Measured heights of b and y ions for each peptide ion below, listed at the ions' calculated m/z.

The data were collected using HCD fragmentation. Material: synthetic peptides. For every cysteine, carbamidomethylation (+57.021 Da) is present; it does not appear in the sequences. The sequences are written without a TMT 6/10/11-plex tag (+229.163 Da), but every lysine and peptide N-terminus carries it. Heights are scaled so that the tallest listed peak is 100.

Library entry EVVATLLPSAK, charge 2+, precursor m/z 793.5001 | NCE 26
359.213, 14 (b1)
376.276, 11 (y1)
447.313, 5 (y2)
458.281, 22 (b2)
534.345, 2 (y3)
557.350, 27 (b3)
628.387, 23 (b4)
631.398, 100 (y4)
729.434, 20 (b5)
744.482, 32 (y5)
842.518, 34 (b6)
857.566, 13 (y6)
955.603, 68 (b7)
958.613, 17 (y7)
1029.651, 24 (y8)
1128.719, 15 (y9)
1139.687, 2 (b9)
1210.724, 1 (b10)
1227.787, 9 (y10)

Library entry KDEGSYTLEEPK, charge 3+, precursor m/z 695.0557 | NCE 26
473.328, 100 (y2)
620.335, 50 (b7²⁺)
676.877, 50 (b8²⁺)
731.414, 25 (y4)
741.398, 75 (b9²⁺)
805.919, 100 (b10²⁺)

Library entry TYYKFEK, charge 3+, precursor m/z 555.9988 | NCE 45
331.218, 94 (b1)
376.276, 99 (y1)
494.281, 78 (b2)
505.318, 72 (y2)
507.805, 17 (b4²⁺)
581.339, 5 (b5²⁺)
586.858, 15 (y5²⁺)
645.860, 6 (b6²⁺)
652.387, 100 (y3)
657.345, 52 (b3)
668.389, 19 (y6²⁺)
1009.645, 5 (y4)
1014.602, 10 (b4)
1172.708, 4 (y5)

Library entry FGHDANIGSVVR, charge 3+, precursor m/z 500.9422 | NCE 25
175.119, 3 (y1)
286.163, 13 (b3²⁺)
343.677, 61 (b4²⁺)
379.195, 48 (b5²⁺)
434.260, 3 (b2)
436.217, 100 (b6²⁺)
460.288, 10 (y4)
492.759, 35 (b7²⁺)
517.309, 81 (y5)
521.269, 6 (b8²⁺)
571.319, 3 (b3)
630.393, 13 (y6)
744.436, 16 (y7)
815.473, 6 (y8)

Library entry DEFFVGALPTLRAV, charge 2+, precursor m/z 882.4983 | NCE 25
345.197, 67 (b1)
458.309, 6 (y4)
474.240, 75 (b2)
621.308, 46 (b3)
656.409, 72 (y6)
768.377, 53 (b4)
788.440, 89 (b12²⁺)
823.959, 63 (b13²⁺)
840.530, 17 (y8)
867.445, 99 (b5)
897.552, 100 (y9)
924.466, 15 (b6)
995.504, 41 (b7)
1108.588, 75 (b8)
1143.688, 27 (y11)
1290.757, 30 (y12)
1419.772, 20 (b11)

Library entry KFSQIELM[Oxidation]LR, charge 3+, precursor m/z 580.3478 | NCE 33
175.119, 50 (y1)
288.203, 11 (y2)
294.218, 24 (b1²⁺)
367.752, 17 (b2²⁺)
411.268, 23 (b3²⁺)
435.238, 1 (y3)
475.297, 55 (b4²⁺)
531.839, 32 (b5²⁺)
548.323, 10 (y4)
587.428, 5 (b1)
596.361, 100 (b6²⁺)
652.903, 48 (b7²⁺)
677.365, 6 (y5)
726.420, 23 (b8²⁺)
782.962, 6 (b9²⁺)
790.449, 4 (y6)
918.508, 2 (y7)
949.587, 2 (b4)
1005.540, 2 (y8)
1152.608, 2 (y9)